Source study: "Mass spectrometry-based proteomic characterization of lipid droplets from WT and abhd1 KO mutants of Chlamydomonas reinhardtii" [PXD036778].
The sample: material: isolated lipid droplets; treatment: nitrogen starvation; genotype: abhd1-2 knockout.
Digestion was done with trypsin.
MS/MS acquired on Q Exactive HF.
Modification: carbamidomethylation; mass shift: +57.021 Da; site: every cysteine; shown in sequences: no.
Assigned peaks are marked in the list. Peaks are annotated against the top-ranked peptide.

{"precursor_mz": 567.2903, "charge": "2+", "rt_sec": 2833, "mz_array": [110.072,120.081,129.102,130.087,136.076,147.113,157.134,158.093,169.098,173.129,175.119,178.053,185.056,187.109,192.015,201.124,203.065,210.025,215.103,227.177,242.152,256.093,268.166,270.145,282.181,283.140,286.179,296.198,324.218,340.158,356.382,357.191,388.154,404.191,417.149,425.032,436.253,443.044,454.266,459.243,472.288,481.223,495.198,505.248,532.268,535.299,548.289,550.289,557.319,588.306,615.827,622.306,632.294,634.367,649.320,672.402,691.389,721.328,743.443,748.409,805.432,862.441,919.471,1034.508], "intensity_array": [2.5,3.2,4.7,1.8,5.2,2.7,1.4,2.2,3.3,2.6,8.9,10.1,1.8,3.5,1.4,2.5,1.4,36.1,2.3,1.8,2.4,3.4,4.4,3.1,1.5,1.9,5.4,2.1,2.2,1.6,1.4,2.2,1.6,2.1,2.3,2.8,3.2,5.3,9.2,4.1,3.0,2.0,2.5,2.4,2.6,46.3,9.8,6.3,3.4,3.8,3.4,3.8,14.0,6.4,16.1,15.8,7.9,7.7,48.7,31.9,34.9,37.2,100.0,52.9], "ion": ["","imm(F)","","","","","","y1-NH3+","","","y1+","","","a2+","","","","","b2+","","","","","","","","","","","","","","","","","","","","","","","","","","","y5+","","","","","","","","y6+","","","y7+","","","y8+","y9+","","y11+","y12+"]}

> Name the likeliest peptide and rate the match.
VDGGGGGVGGFVR, 0.99

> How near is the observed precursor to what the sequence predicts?
The mass error is +3.1 ppm, as the calculated m/z is 567.2885.

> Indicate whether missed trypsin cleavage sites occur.
Count: 0.

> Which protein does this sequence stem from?
VWFA domain-containing protein (CHLRE_12g500550v5, A0A2K3D393), residues 115 to 127.

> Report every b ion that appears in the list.
b2.